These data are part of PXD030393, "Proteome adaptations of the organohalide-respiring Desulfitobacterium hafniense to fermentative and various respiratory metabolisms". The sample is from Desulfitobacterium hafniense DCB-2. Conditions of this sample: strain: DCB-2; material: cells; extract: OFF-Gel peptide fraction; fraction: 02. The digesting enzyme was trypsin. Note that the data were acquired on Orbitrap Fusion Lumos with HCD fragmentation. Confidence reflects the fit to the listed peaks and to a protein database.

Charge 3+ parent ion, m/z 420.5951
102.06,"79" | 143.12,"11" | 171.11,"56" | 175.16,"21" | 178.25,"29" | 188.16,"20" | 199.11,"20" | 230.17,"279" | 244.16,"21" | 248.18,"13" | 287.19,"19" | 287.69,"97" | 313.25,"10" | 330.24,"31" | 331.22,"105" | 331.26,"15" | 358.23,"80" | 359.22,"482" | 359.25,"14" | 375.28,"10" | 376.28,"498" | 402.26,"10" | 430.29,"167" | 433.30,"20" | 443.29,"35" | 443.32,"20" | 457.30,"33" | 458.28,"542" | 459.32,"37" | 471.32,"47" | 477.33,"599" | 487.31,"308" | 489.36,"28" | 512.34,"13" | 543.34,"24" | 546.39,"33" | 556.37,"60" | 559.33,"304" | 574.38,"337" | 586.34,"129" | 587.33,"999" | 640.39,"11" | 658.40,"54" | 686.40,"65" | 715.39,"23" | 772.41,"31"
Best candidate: (tmt)-EVEVPTK(tmt) (very high)
Formula: C51[13C]8H100N10[15N]2O17 | Precursor error: +7.6 ppm | Share of listed intensity explained: 82% | Bonds covered: 6 of 6 | Protein match: Periplasmic binding protein (Dhaf_0343, B8G1N7) | Location: 51-57 | Organism: Desulfitobacterium hafniense | Neutral mass: 1258.763 Da
Identified fragments:
* 376.28 = y1
* 477.33 = y2
* 574.38 = y3
* 287.69 = y3 2+
* 359.22 = b1
* 458.28 = b2
* 587.33 = b3
* 686.40 = b4
* 359.25 = y1-NH3
* 459.32 = y2-H2O
* 556.37 = y3-H2O
* 331.22 = a1
* 430.29 = a2
* 559.33 = a3
* 658.40 = a4
* 171.11 = internal PT-CO
* 199.11 = internal PT
* 102.06 = immonium E
* 230.17 = intact tag